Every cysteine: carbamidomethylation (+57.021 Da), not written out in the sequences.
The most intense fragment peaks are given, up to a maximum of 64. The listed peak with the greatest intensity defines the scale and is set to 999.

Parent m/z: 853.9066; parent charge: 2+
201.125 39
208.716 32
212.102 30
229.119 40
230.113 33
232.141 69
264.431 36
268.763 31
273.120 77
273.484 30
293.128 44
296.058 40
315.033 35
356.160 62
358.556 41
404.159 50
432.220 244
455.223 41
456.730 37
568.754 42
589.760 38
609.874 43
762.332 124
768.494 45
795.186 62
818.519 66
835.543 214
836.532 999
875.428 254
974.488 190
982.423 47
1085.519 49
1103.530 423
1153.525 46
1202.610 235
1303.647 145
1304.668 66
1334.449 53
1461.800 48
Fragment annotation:
- 232.141: y2 +GR
- 432.220: y4 +AE
- 762.332: y7 +NTD
- 875.428: y8 +L
- 974.488: y9 +V
- 1103.530: y10 +E
- 1202.610: y11 +V
- 1303.647: y12 +T
- 404.159: b4
- 1085.519: y10-H2O
- 201.125: int(TV)
- 212.102: int(QT-H2O)
- 229.119: int(VE)
- 230.113: int(QT)
- 273.120: int(SGQ)
Rank 1: MSGQTVEVLNTDAEGR (secure)
PTMs: none
Molecular formula: C68H115N21O28S
Calculated mass: 1705.7941 Da
Mass error: +2.7 ppm
Bond coverage: 8 of 15
Neutral mass: 1705.799 Da
Specificity: one end was not made by the enzyme

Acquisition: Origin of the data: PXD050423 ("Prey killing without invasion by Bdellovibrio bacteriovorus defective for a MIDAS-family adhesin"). Experimental condition: organism: Escherichia coli prey with Bdellovibrio bacteriovorus predator; strain: B. bacteriovorus HD100 Δbd0875 on E. coli S17-1; material: empty bdelloplasts enriched by Percoll gradient; genotype: predator deletion of bd0875 (MIDAS adhesin). Enzyme: trypsin. Mass spectrometer Q Exactive, fragmentation HCD.